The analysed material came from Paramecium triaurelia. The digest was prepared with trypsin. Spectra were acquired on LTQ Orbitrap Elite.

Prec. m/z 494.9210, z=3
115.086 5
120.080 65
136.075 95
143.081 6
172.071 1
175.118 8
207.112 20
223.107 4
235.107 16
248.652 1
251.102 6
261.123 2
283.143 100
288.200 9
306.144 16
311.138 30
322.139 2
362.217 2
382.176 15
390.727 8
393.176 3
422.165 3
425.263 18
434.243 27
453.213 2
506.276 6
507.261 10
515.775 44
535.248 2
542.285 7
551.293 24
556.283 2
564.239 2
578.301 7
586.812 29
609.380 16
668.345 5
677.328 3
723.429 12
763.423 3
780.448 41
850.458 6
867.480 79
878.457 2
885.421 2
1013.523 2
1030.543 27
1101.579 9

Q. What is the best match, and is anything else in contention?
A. FYAAYSGNIAHLR [very strong]

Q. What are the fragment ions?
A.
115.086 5 internal-AA-CO
120.080 65 imm(F)
136.075 95 imm(Y)
143.081 6 internal-AA
172.071 1 internal-GN
175.118 8 y1
207.112 20 internal-YA-CO
223.107 4 internal-YS-CO
235.107 16 internal-YA
248.652 1 y4(2+)
251.102 6 internal-YS
261.123 2 none
283.143 100 a2
288.200 9 y2
306.144 16 internal-YAA
311.138 30 b2
322.139 2 internal-AYS
362.217 2 y6(2+)
382.176 15 b3
390.727 8 y7(2+)
393.176 3 internal-AAYS
422.165 3 internal-YSGN
425.263 18 y3
434.243 27 y8(2+)
453.213 2 b4
506.276 6 none
507.261 10 y9-NH3(2+)
515.775 44 y9(2+)
535.248 2 none
542.285 7 y10-H2O(2+)
551.293 24 y10(2+)
556.283 2 none
564.239 2 none
578.301 7 y11-NH3(2+)
586.812 29 y11(2+)
609.380 16 y5
668.345 5 y12(2+)
677.328 3 none
723.429 12 y6
763.423 3 y7-NH3
780.448 41 y7
850.458 6 y8-NH3
867.480 79 y8
878.457 2 none
885.421 2 none
1013.523 2 y9-NH3
1030.543 27 y9
1101.579 9 y10